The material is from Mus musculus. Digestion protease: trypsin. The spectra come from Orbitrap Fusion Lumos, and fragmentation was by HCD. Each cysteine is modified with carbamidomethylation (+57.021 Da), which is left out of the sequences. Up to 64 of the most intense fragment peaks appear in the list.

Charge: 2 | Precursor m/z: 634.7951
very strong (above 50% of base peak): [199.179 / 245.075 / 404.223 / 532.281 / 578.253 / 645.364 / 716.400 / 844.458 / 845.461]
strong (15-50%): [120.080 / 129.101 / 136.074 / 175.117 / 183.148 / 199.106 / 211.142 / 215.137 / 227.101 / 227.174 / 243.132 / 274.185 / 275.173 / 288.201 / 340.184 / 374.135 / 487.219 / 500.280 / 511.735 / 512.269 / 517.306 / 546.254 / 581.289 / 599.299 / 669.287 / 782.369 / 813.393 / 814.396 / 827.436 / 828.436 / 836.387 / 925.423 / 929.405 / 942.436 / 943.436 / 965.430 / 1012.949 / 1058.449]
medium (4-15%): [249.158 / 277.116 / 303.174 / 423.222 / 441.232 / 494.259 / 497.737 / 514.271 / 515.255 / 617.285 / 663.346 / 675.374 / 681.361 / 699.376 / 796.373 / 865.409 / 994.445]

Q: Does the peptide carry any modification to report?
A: The answer is yes: oxidation on M4.

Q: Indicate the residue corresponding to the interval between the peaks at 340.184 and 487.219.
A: Gap 147.035: methionine (M) with oxidation, residue mass 147.035.

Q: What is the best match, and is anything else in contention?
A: LPEM[+15.9949]LKMFED 99%

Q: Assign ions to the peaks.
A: imm(F) = 120.080, a2 = 183.148, b2 = 211.142, y2-H2O = 245.075, b3 = 340.184, PEM[+15.9949] internal = 374.135, b4-CH4SO = 423.222, b4 = 487.219, y9-CH4SO++ = 546.254, y9++ = 578.253, y5 = 669.287, y6 = 782.369, y7-CH4SO = 865.409, y7 = 929.405, y8-CH4SO = 994.445, y8 = 1058.449

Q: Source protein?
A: Glutathione S-transferase class-mu 26 kDa isozyme (P08515, Schistosoma japonicum), residues 126 to 135.